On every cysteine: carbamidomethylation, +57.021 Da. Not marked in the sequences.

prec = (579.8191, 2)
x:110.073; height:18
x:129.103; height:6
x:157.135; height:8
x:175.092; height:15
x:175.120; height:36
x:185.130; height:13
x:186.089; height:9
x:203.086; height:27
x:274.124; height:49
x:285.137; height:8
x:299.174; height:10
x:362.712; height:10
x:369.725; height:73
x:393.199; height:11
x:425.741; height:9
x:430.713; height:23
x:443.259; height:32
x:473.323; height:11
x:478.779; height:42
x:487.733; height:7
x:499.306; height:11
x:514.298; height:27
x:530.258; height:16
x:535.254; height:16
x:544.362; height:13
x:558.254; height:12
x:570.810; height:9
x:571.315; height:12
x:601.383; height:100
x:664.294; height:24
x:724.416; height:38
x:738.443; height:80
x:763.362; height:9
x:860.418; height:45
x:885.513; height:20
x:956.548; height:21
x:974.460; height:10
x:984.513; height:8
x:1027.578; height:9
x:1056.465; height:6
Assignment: MAAFHGAGLKR
Confidence: 99%
Elemental formula: C51H83N17O12S | Precursor error: +9.4 ppm | Intensity explained: 73% | Bond coverage: 8 of 10 | From protein: A disintegrin and metalloproteinase with thrombospondin motifs 4 (ADAMTS4, O75173)
Peak identities: 110.073 is imm(H), 175.092 is a2, 175.120 is y1, 186.089 is int. GAG, 203.086 is b2, 274.124 is b3, 285.137 is int. FH, 299.174 is int. GAGL, 369.725 is y7^2, 443.259 is y8^2, 473.323 is y4, 478.779 is y9^2, 514.298 is y10^2, 530.258 is a5, 544.362 is y5, 558.254 is b5, 570.810 is precursor-H2O^2, 571.315 is precursor-H2O^2 iso1, 601.383 is y6, 738.443 is y7, 885.513 is y8, 956.548 is y9, 984.513 is b10, 1027.578 is y10

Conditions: The sample material stems from Homo sapiens. The digesting enzyme was trypsin. The experiment used HCD for fragmentation.